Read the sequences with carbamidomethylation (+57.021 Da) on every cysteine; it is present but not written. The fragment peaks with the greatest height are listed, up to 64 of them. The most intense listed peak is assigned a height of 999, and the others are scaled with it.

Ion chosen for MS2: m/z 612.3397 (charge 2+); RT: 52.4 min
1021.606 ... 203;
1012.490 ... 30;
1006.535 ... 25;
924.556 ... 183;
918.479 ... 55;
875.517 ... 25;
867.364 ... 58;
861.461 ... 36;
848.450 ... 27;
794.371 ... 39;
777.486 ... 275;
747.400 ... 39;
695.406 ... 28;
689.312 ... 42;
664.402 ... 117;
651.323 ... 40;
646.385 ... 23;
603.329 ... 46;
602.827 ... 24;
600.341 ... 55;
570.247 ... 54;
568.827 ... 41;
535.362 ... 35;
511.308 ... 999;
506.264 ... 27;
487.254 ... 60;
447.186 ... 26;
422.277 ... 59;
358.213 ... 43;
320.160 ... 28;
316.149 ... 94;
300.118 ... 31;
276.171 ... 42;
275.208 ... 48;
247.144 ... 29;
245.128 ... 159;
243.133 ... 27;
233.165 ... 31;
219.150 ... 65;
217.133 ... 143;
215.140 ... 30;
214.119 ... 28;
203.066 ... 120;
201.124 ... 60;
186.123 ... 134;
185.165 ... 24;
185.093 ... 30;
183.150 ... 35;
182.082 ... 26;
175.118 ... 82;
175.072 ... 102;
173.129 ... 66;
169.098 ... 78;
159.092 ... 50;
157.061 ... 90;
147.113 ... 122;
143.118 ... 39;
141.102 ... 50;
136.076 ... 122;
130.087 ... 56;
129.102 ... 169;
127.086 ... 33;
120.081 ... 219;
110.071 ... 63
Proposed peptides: {"SDPFLEIFKK": 0.99}
PTMs: none | Formula: C59H90N12O16 | Mass error: +4.1 ppm | Share of listed intensity explained: 66% | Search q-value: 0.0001 | Order taken from the database: none
Annotation: {"y8^2": 511.308, "y6": 777.486, "immonium F": 120.081, "y8": 1021.606, "y7": 924.556, "y1-18": 129.102, "int(PF)": 245.128, "int(PF-28)": 217.133, "y1": 147.113, "b2": 203.066, "y5": 664.402, "a2": 175.072, "int(PFLE)": 487.254, "y3": 422.277, "y1-17": 130.087, "int(PFLEI)": 600.341, "y2": 275.208, "p-18^2": 603.329, "int(PFL)": 358.213, "int(FK)": 276.171, "b6": 689.312, "y9^2": 568.827, "y4": 535.362, "b3": 300.118, "int(LE-28)": 215.140, "int(LE)": 243.133, "b4": 447.186, "y5-18": 646.385}

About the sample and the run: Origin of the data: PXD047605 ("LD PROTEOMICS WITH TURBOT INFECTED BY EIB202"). Sampled organism(s): Scophthalmus maximus. Sample details: material: liver lipid droplets; time: 48 hours post-injection; treatment: PBS injection (control). The sample was digested using trypsin. Fragment spectra were generated by HCD and measured on Q Exactive HF.